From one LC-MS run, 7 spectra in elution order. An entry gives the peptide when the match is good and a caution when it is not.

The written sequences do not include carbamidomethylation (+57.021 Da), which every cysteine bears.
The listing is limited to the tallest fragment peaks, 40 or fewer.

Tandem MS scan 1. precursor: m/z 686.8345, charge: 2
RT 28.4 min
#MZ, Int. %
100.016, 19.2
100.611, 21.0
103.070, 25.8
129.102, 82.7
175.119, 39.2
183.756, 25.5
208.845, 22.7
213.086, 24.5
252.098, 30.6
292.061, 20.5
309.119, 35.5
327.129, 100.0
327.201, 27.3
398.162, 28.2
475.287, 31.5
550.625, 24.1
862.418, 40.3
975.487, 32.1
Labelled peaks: y1-H2O at 129.10, b2 at 213.09, b3-H2O at 252.10, b4-H2O at 309.12, b4 at 327.13, b5 at 398.16, y4 at 475.29, y7 at 862.42, y8 at 975.49
Rank 1: (+26)-EGGGAIEEEAKEK - doubtful

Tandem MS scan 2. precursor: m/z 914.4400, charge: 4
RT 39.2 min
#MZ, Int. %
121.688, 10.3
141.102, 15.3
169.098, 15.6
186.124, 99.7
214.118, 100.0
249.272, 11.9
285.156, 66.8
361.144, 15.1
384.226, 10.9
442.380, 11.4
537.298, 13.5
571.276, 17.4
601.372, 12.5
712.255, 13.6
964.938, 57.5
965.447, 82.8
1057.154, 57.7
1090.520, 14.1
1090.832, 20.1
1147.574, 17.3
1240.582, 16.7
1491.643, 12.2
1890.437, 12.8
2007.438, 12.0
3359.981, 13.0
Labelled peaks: a2 at 186.12, b2 at 214.12, b3 at 285.16, b4 at 384.23, y6 at 601.37, y18++ at 964.94, y18++ isotope at 965.45, y31+++ at 1057.15, y32+++ at 1090.83
Rank 1: NVAVTPSSADRVAN(deam)GDGIPGDEQAENKEDDQAGVVK as its M+1 isotope - doubtful; NVAVTPSSADRVANGDGIPGDEQAENKEDDQAGVVK as its M+2 isotope - doubtful; NVAVTPSSADRVANGDGIPGDEQAEN(deam)KEDDQAGVVK as its M+1 isotope - doubtful
Deamidation and a 13C precursor both add about 1 Da.

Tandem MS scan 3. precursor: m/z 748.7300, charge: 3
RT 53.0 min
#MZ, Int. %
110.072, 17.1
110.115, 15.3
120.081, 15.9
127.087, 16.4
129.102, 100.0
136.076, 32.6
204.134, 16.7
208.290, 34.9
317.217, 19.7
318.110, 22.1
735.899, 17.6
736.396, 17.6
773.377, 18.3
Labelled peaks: y1-H2O at 129.10, y2 at 204.13, y3 at 317.22, b3 at 318.11, y13++ at 735.90, y13++ isotope at 736.40, b7 at 773.38
Rank 1: AMDVKLDPALQDKCLIDLGK as its M+1 isotope - tentative

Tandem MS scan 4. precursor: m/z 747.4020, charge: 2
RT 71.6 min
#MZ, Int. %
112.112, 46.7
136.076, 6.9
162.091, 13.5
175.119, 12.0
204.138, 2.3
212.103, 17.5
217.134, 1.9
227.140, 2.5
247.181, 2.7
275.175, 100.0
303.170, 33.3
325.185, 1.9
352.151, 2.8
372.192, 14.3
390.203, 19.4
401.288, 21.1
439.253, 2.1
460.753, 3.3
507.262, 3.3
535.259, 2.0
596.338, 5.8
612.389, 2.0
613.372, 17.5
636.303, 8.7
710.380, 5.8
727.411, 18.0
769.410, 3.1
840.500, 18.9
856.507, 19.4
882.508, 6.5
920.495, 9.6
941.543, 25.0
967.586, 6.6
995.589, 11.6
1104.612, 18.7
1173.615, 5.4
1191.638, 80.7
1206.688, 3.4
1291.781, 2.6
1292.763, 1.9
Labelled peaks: imm(Y) at 136.08, a1 at 162.09, y1 at 175.12, internal NP at 212.10, a2 at 275.18, b2 at 303.17, internal LNP at 325.19, internal SYT at 352.15, b3-H2O at 372.19, b3 at 390.20, y3 at 401.29, internal PDLI at 439.25, b4-H2O at 535.26, y5-NH3 at 596.34, y5 at 613.37, b5-H2O at 636.30, y6-NH3 at 710.38, y6 at 727.41, y7 at 840.50, y8 at 941.54, y9 at 1104.61, y10 at 1191.64
Rank 1: (+26)-YLSYTLNPDLIR - leaning

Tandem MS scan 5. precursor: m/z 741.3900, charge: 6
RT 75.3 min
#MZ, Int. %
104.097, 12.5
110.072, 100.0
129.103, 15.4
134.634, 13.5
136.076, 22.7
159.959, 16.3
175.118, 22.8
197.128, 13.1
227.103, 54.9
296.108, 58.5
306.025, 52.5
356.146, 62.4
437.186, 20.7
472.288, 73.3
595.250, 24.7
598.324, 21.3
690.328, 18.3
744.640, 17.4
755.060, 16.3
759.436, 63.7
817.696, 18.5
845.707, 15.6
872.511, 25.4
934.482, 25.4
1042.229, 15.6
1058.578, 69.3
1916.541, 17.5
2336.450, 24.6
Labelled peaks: imm(H) at 110.07, imm(Y) at 136.08, y1 at 175.12, internal PE at 227.10, internal PEE at 356.15, internal LCY at 437.19, y4 at 472.29, b5 at 595.25, y11++ at 598.32, b6-H2O at 690.33, y7 at 759.44, y8 at 872.51, y10 at 1058.58
Rank 1: TGLCYLPEELAALQKLEHLSVSHNNLTTLHGELSSLPSLR as its M+2 isotope - doubtful; TGLCYLPEELAALQKLEHLSVSHNN(deam)LTTLHGELSSLPSLR as its M+1 isotope - doubtful; TGLCYLPEELAALQKLEHLSVSHN(deam)NLTTLHGELSSLPSLR as its M+1 isotope - doubtful
Deamidation and a 13C precursor both add about 1 Da.

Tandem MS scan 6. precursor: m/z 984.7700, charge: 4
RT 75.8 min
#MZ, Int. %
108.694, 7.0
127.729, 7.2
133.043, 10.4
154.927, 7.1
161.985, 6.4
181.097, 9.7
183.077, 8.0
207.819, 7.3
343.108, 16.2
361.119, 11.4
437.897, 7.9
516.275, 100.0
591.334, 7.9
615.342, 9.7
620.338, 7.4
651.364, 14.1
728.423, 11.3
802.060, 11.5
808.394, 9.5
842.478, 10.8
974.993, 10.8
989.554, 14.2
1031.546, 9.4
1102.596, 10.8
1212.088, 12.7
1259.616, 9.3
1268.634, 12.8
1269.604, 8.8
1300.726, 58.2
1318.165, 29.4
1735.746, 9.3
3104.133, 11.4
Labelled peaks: imm(C(cam)) at 133.04, b2-H2O at 183.08, b3-H2O at 343.11, b3 at 361.12, y5 at 516.28, y6 at 615.34, y7 at 728.42, b23+++ at 808.39, y8 at 842.48, y9 at 989.55, b23++ at 1212.09, b24-H2O++ at 1259.62, b24++ at 1268.63, y12 at 1300.73, b25++ at 1318.17
Rank 1: EACITVAHLSTVLGN(deam)KFDHGAEAIVPTLFNLVPNSAK as its M+1 isotope - fairly confident

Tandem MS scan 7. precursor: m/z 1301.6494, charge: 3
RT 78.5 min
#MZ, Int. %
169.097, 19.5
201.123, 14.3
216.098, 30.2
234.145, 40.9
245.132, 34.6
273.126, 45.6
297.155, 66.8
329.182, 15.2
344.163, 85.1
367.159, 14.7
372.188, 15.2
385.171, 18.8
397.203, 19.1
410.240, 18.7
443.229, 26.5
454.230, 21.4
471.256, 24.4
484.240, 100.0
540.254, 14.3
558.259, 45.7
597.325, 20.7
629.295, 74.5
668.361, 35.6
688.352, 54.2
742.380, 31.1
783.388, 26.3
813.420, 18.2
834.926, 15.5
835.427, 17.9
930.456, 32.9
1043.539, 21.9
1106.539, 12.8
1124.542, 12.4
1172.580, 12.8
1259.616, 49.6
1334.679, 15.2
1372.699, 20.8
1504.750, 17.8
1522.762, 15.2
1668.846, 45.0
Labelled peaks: internal PA at 169.10, internal LS at 201.12, internal NT at 216.10, y2 at 234.15, a2 at 245.13, b2 at 273.13, internal PAQ at 297.16, internal INT at 329.18, b3 at 344.16, internal PASE at 385.17, y3 at 397.20, internal PAQI at 410.24, b4 at 443.23, y4 at 484.24, b5-H2O at 540.25, b5 at 558.26, y5 at 597.33, b6 at 629.30, y6 at 668.36, b7 at 742.38, y7 at 783.39, b8 at 813.42, y15++ at 834.93, y15++ isotope at 835.43, y8 at 930.46, y9 at 1043.54, b11-H2O at 1106.54, b11 at 1124.54, y10 at 1172.58, y11 at 1259.62, b13 at 1334.68, y12 at 1372.70, b15-H2O at 1504.75, b15 at 1522.76, y15 at 1668.85
Rank 1: (ac)-VMAVDALASSHPLSTPASEINTPAQISELFDAISYSK - fairly confident

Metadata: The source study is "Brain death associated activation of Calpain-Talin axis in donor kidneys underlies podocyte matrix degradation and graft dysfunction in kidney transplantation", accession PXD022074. Origin (species): Homo sapiens. Conditions of this sample: run type: fraction series; material: kidney cortex biopsy, pooled; fraction: gel slice 06. The proteins were cleaved with trypsin. Measured on Q Exactive HF.